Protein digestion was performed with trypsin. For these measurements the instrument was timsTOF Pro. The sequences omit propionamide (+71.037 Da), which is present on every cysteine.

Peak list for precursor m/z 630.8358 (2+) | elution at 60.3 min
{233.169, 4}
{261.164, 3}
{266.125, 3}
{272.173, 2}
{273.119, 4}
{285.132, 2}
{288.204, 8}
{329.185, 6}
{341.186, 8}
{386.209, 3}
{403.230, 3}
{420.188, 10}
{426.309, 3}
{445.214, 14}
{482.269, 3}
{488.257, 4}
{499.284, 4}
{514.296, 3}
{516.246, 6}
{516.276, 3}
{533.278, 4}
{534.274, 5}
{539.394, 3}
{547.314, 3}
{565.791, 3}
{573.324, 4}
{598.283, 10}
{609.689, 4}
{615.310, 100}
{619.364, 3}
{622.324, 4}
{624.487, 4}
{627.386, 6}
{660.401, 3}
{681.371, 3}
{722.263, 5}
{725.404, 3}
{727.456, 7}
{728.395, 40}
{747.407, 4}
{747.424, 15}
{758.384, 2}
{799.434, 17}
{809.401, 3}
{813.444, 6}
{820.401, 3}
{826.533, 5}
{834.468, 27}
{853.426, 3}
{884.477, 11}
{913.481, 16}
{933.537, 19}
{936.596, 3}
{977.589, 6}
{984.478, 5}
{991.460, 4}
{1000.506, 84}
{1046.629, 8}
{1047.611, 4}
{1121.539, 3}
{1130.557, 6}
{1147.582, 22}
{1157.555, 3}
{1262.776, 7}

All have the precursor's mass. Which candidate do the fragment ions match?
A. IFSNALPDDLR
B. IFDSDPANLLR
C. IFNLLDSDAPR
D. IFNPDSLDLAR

Option A. b and y ions that find a matching peak: 10 for A, 4 for B, 4 for C and 3 for D.

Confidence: 99%
Peak assignments: 615.310 is y5+, 1000.506 is y9+, 728.395 is y6+, 1147.582 is y10+, 799.434 is y7+, 913.481 is y8+, 445.214 is b4-NH3+, 420.188 is internal FSNA, 598.283 is y5-NH3+, 288.204 is y2+, 1130.557 is y10-NH3+, 516.246 is b5-NH3+, 273.119 is internal SNA, 622.324 is precursor-NH3++, 533.278 is b5+, 233.169 is a2+, 725.404 is b7-H2O+, 261.164 is b2+, 403.230 is y3+, 386.209 is y3-NH3+